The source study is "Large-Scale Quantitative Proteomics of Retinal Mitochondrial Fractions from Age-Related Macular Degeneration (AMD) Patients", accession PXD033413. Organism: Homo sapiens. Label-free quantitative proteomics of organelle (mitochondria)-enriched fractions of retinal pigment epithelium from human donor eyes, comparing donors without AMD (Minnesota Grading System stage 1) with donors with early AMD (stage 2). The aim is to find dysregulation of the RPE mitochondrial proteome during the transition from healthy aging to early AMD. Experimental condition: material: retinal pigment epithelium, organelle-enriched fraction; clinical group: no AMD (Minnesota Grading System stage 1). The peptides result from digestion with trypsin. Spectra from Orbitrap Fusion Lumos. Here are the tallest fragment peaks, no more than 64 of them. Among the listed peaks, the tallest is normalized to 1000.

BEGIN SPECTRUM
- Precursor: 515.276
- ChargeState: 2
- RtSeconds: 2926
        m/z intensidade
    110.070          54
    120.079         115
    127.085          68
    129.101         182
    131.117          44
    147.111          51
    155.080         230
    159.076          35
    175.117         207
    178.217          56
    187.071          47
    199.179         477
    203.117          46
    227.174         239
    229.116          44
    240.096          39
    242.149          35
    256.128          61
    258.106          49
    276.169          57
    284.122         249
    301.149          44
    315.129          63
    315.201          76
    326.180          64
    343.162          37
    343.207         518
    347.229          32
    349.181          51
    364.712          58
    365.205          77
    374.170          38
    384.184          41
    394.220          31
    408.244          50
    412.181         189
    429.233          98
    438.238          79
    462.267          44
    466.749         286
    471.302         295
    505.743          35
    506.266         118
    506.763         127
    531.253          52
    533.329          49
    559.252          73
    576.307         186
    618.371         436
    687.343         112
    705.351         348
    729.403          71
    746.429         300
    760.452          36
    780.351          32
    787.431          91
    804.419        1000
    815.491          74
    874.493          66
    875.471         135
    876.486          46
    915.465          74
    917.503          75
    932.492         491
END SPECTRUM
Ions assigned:
175.117 y_1 +R
343.207 y_3 +PA
471.302 y_4 +K
618.371 y_5 +F
746.429 y_6 +Q
875.471 y_7 +E
438.238 y_7++
932.492 y_8 +G
466.749 y_8++
155.080 b_2 +PG
284.122 b_3 +E
412.181 b_4 +Q
559.252 b_5 +F
687.343 b_6 +K
326.180 y_3-NH3
729.403 y_6-NH3
365.205 y_6-NH3++
429.233 y_7-H2O++
915.465 y_8-NH3
127.085 a_2
256.128 a_3
384.184 a_4
531.253 a_5
506.266 p-H2O++
506.763 p-NH3++
159.076 int. GE-CO
187.071 int. GE
240.096 int. EQ-H2O
258.106 int. EQ
276.169 int. FK
315.129 int. GEQ
120.079 immonium F
ID: PGEQFKPAR
P(correct): 0.99
Elemental formula: C46H72N14O13
Calculated mass: 1028.5403 Da
Explained intensity: 57%
Cleavages seen: 7 of 8
Taxon: Homo sapiens
Neutral mass: 1028.537 Da
Cleavage: one end was not made by the enzyme